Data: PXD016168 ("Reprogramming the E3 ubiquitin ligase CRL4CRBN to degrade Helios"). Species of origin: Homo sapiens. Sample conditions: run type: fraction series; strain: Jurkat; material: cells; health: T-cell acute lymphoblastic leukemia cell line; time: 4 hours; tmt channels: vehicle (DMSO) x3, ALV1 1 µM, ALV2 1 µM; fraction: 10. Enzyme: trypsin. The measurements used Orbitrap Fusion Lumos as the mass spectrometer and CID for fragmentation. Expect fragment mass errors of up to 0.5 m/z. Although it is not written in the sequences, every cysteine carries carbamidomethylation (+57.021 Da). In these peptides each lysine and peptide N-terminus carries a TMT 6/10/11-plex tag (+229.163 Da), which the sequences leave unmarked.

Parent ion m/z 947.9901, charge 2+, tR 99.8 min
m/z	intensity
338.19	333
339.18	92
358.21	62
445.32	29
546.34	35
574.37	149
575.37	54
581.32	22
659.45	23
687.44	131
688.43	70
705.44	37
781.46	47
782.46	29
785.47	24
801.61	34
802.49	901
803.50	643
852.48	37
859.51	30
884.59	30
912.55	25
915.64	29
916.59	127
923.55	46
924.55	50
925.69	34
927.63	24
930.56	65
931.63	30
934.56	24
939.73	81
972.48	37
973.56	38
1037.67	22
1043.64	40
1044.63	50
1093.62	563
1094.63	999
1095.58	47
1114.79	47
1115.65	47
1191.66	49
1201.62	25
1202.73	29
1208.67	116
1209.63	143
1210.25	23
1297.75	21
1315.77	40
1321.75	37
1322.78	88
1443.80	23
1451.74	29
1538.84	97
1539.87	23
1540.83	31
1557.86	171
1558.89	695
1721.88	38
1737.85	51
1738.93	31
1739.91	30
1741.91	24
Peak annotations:
338.19 y(2) +YR
581.32 y(5) +GAD
781.46 y(7) +SL
852.48 y(8) +A
923.55 y(9) +A
1093.62 y(11) +GI
1208.67 y(12) +N[Deamidated]
1321.75 y(13) +L
358.21 b(1) +Q
445.32 b(2) +S
574.37 b(3) +E
687.44 b(4) +L
802.49 b(5) +N[Deamidated]
859.51 b(6) +G
972.48 b(7) +I
1043.64 b(8) +A
1114.79 b(9) +A
1201.62 b(10) +S
1557.86 b(14)
1191.66 y(12)-NH3
785.47 b(5)-NH3
1297.75 b(11)-NH3
1540.83 b(14)-NH3
546.34 a(3)
659.45 a(4)
575.37 b(3)+i
688.43 b(4)+i
782.46 y(7)+i
Peptide: QSELN[Deamidated]GIAASLGADYR [almost certain]
PTMs: deamidation on N5; Elemental formula: C78[13C]4H132N21[15N]O29; Monoisotopic mass: 1893.9635 Da; Matched intensity: 45%; Cleavages seen: 12 of 15; Protein match: DNA topoisomerase 2-binding protein 1 (TOPBP1, Q92547); Location: 920-935